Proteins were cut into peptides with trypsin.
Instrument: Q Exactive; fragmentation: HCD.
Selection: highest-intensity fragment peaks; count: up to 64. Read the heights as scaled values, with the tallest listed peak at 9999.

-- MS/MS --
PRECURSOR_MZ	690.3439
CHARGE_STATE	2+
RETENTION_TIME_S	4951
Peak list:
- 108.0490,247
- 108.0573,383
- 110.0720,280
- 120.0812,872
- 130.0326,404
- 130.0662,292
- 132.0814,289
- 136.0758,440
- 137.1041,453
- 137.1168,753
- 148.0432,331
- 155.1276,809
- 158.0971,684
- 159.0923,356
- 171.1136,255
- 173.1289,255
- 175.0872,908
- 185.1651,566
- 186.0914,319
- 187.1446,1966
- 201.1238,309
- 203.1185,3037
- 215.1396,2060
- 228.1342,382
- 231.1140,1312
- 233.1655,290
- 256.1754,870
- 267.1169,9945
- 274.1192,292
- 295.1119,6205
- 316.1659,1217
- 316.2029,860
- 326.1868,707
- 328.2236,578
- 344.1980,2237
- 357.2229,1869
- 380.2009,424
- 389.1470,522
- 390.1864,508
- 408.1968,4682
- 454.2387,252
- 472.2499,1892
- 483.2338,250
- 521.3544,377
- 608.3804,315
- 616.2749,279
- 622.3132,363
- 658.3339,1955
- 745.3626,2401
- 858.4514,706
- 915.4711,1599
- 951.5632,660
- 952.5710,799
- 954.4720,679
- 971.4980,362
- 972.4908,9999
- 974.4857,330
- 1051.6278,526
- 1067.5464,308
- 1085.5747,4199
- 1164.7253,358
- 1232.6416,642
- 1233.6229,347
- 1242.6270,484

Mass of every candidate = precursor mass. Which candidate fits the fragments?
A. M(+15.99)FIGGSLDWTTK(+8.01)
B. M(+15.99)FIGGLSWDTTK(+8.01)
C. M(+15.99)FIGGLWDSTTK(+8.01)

Select B (M(+15.99)FIGGLSWDTTK(+8.01)). Looking at matched b and y ions, we get 11 for A, 13 for B and 11 for C.

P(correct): 99%
Peak annotations: [(972.4908, "y9"), (267.1169, "a2"), (295.1119, "b2"), (408.1968, "b3"), (1085.5747, "y10"), (745.3626, "y6"), (344.1980, "b3-CH4SO"), (658.3339, "y5"), (472.2499, "y4"), (357.2229, "y3"), (915.4711, "y8"), (231.1140, "b2-CH4SO"), (120.0812, "F immonium"), (256.1754, "y2"), (155.1276, "y1"), (137.1168, "y1-H2O"), (858.4514, "y7"), (954.4720, "y9-H2O"), (1232.6416, "y11"), (389.1470, "int(SWD)"), (390.1864, "b3-H2O"), (380.2009, "a3"), (228.1342, "int(IGG)"), (159.0923, "W immonium"), (201.1238, "int(LS)"), (274.1192, "int(SW)"), (171.1136, "int(IG)"), (173.1289, "int(LS-CO)"), (454.2387, "y4-H2O")]